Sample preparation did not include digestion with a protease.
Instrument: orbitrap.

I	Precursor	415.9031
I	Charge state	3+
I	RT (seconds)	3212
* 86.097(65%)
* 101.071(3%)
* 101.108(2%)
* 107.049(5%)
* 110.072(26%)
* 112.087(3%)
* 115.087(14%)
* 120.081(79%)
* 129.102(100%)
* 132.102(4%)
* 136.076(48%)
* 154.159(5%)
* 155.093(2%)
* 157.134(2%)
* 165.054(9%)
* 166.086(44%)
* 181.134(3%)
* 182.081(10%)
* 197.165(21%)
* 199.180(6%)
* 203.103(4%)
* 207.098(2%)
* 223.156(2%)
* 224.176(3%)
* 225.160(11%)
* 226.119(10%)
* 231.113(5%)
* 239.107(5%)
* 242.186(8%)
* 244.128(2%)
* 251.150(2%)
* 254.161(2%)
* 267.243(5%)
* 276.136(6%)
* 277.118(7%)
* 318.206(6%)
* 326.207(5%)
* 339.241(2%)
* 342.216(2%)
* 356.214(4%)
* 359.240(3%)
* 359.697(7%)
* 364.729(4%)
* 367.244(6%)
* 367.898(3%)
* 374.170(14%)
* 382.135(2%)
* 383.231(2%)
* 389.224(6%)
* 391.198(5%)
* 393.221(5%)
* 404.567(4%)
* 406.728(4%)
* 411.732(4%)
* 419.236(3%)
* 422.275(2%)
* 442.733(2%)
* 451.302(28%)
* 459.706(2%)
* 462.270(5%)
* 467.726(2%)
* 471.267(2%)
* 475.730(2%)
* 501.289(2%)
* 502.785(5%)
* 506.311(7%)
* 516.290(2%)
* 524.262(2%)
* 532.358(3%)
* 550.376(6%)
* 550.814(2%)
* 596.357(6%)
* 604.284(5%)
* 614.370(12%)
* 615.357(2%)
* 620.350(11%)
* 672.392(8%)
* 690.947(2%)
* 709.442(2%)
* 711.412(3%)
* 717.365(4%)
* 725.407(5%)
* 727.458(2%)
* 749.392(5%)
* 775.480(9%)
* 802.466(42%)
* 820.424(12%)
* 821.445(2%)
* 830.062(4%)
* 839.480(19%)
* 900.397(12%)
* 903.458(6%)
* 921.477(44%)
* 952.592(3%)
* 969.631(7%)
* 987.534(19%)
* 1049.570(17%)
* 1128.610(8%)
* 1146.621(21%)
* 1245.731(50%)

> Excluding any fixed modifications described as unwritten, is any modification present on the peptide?
No, nothing to report.

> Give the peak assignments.
  132.102 y1
  359.240 y3
  506.311 y4
  620.350 y5
  749.392 y6
  820.424 y7
  921.477 y8
  1049.570 y9
  1146.621 y10
  342.216 y3-17
  903.458 y8-18
  516.290 y9-18^2
  1128.610 y10-18
  86.097 imm(L/I)
  101.108 imm(K)
  112.087 imm(R-17)
  120.081 imm(F)

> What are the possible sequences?
  VPKTAENFRAL	confident, 99%

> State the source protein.
Peptidyl-prolyl cis-trans isomerase F, mitochondrial (PPIF, P30405), residues 71 to 81 (other genes whose proteins hold it: 2).

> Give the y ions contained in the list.
y1, y3, y4, y5, y6, y7, y8, y9 and y10.

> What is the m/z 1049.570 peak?
The ion observed at m/z 1049.570 is y9. It represents the last 9 residues (KTAENFRAL), charge 1+.

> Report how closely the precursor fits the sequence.
The calculated value is m/z 415.9032, and the resulting error is -0.2 ppm.